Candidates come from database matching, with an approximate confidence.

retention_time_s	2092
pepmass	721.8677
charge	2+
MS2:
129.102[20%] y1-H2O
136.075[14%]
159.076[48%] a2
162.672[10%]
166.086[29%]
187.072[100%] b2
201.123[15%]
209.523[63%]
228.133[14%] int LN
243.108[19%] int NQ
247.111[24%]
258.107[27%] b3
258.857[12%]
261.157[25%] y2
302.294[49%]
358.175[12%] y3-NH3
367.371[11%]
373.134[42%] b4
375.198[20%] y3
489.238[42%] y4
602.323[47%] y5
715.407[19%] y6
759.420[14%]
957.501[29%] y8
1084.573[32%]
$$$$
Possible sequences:
  DAADLNQILNNNK (firm, 99%)
Modifications: none | Precursor error: +3.3 ppm | Bonds covered: 9 of 12 | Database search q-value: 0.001 | Organism: Rhizopus oryzae

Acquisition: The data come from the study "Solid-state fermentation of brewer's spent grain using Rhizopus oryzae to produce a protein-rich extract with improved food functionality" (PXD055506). The study's record names Hordeum vulgare and Rhizopus arrhizus. Conditions of this sample: treatment: solid-state fermentation with Rhizopus oryzae; material: brewer's spent grain. enzyme=trypsin. The spectra come from Q Exactive HF, and fragmentation was by HCD.